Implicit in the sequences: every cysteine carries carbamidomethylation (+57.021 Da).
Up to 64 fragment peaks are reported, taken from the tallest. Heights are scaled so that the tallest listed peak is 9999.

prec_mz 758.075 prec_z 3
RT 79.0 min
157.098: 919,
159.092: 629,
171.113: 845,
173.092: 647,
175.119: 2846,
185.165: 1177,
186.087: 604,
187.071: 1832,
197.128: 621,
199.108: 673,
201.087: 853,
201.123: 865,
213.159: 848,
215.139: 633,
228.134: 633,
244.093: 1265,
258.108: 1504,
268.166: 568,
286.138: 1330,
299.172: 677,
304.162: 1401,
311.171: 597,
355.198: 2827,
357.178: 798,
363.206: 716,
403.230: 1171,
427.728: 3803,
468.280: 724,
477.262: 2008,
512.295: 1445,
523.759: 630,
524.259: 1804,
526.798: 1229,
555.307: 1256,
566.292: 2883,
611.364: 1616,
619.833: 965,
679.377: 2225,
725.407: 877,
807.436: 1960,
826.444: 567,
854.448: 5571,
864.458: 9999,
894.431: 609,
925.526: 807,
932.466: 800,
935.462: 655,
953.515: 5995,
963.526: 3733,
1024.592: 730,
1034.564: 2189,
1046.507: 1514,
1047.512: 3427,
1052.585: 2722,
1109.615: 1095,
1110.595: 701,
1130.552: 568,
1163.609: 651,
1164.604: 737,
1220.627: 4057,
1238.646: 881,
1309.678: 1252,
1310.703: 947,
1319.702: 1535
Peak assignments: {"GV internal": 157.098, "VA internal": 171.113, "EA-CO internal": 173.092, "y1": 175.119, "GQ internal": 186.087, "GE internal": 187.071, "EA internal": 201.087, "QV internal": 228.134, "NE internal": 244.093, "GEA internal": 258.108, "VGE internal": 286.138, "VAQ internal": 299.172, "y2": 304.162, "VGEA internal": 357.178, "b7^2": 363.206, "y3": 403.230, "b8^2": 427.728, "b9^2": 477.262, "b5": 512.295, "b10^2": 526.798, "b11^2": 555.307, "y4": 566.292, "b6": 611.364, "b12^2": 619.833, "y5": 679.377, "b7": 725.407, "y6": 807.436, "b8": 854.448, "y7": 864.458, "a9": 925.526, "b9": 953.515, "y8": 963.526, "a10": 1024.592, "y9": 1034.564, "b10": 1052.585, "b11": 1109.615, "y10": 1163.609, "y10 isotope": 1164.604, "y11": 1220.627, "b12": 1238.646, "b13": 1309.678, "y12": 1319.702}
Putative peptide: RGVAQVNEVVGEAVGQLYVER
P(correct): 0.99
Other contenders: -
Molecular formula: C98H162N30O32
Theoretical neutral mass: 2271.1971 Da
Matched intensity: 78%
Bond coverage: 16 of 20
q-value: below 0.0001
From protein: Peptidase, M13 (Neprilysin) family (MXAN_3160, Q1D7L0)
Residues: 374-394
Protein's organism: Myxococcus xanthus
Order not shown by the fragments: R1-Q5

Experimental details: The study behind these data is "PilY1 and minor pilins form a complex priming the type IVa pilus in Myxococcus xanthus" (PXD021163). The sample under study is from Myxococcus xanthus DK 1622. Sample details: strain: DK1622 derivative. Protease: trypsin. The experiment used Q Exactive as its mass spectrometer.